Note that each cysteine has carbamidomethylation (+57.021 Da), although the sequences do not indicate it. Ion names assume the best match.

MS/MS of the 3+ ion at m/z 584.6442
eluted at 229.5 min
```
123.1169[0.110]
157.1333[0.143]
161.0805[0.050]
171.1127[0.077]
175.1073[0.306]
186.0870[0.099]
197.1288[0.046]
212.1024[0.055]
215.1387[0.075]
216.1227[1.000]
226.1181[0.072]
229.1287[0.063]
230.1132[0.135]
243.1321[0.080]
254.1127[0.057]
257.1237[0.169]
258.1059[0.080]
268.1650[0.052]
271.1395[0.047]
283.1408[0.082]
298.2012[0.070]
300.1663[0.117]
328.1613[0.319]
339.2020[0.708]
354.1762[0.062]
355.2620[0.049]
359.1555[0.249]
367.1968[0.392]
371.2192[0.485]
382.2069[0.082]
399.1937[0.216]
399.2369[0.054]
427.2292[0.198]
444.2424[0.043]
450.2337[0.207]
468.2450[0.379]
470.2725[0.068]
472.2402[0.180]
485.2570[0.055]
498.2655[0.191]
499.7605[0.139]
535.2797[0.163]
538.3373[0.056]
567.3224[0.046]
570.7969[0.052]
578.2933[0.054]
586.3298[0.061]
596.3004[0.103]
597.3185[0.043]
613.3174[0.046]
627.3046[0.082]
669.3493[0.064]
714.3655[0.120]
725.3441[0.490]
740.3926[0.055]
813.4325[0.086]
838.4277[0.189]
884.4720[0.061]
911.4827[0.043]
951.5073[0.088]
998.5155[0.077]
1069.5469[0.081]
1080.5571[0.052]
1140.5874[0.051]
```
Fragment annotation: 339.2020 is a4; 725.3441 is b7; 367.1968 is b4; 468.2450 is b5; 175.1073 is y2; 359.1555 is int(TQE); 450.2337 is b5-H2O; 838.4277 is b8; 472.2402 is int(ITQE); 257.1237 is int(AGGA); 596.3004 is b6; 186.0870 is int(AGG); 951.5073 is b9; 226.1181 is a3; 254.1127 is b3; 485.2570 is int(EILE); 578.2933 is b6-H2O; 1080.5571 is b10; 271.1395 is int(GAAA)
ID: [-17.0265]-QAAITQEILEVAGGAAAVG (99%)
Formula: C76H126N20O27 | Calculated mass: 1750.9101 Da | Precursor error: +0.4 ppm | Cleavages seen: 9 of 18 | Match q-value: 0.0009 | Observed mass: 1750.911 Da

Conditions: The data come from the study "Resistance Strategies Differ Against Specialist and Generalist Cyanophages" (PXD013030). Experimental condition: organism: Synechococcus; treatment: uninfected. The proteins underwent trypsin digestion. MS/MS on Q Exactive, fragmentation by HCD.